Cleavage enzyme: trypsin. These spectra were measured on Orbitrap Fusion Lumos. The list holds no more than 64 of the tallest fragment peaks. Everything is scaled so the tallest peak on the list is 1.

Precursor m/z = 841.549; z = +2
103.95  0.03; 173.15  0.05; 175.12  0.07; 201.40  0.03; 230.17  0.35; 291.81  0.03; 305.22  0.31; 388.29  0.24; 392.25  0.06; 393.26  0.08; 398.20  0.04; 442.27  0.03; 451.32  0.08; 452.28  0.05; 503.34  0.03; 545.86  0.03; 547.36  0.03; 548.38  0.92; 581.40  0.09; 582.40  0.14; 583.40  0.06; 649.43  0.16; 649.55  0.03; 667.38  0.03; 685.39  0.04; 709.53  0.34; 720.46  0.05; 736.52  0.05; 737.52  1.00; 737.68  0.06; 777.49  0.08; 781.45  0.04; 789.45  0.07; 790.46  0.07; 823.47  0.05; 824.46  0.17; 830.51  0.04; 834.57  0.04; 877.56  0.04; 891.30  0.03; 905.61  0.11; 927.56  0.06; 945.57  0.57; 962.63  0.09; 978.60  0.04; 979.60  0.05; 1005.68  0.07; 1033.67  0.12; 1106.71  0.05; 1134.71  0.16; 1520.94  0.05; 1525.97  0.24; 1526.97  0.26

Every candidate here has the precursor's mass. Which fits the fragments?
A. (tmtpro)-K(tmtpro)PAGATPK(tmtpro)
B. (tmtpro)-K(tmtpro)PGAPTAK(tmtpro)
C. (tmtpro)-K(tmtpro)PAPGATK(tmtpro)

Choice A ((tmtpro)-K(tmtpro)PAGATPK(tmtpro)). Matched b and y ions: 12 for A, 6 for B and 6 for C.

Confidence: firm
Ions assigned: {"whole tag": 305.22, "internal PAGAT": 398.20, "y1": 451.32, "y2": 548.38, "y3": 649.43, "a1": 709.53, "y4": 720.46, "b1": 737.52, "y5": 777.49, "y6-H2O": 830.51, "b2": 834.57, "b3": 905.61, "y7-H2O": 927.56, "y7": 945.57, "b4": 962.63, "a5": 1005.68, "b5": 1033.67, "b6": 1134.71}